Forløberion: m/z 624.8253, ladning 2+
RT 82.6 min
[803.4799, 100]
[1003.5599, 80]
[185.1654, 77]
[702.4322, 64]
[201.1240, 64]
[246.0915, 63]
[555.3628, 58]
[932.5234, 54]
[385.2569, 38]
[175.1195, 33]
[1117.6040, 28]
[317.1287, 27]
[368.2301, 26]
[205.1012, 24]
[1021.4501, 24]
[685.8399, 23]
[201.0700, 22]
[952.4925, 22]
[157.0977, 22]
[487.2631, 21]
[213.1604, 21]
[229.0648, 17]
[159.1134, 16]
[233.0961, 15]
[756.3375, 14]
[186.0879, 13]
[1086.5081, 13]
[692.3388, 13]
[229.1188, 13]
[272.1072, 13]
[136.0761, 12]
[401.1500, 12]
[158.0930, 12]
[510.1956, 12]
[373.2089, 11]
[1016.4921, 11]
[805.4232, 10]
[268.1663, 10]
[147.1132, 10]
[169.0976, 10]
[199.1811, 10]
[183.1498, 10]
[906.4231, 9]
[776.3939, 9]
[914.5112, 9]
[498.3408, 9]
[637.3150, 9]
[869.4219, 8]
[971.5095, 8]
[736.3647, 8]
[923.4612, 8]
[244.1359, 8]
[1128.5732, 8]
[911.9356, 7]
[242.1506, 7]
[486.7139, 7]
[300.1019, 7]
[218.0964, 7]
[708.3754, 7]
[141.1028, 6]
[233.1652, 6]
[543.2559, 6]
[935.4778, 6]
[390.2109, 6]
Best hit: MNAETFGIPLR - possible, 50%; MNAETFGLPLR - possible, 50%
Peak assignments, assuming the first: 158.0930 y1-NH3; 175.1195 y1; 186.0879 int NA; 218.0964 a2; 229.0648 b2-NH3; 246.0915 b2; 268.1663 int GIP; 300.1019 b3-NH3; 317.1287 b3; 368.2301 y3-NH3; 385.2569 y3; 498.3408 y4; 555.3628 y5; 702.4322 y6; 803.4799 y7; 914.5112 y8-H2O; 932.5234 y8; 1003.5599 y9; 1117.6040 y10

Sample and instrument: Biological source: Danio rerio. Enzyme used for proteolysis: trypsin. Fragmentation was done with HCD.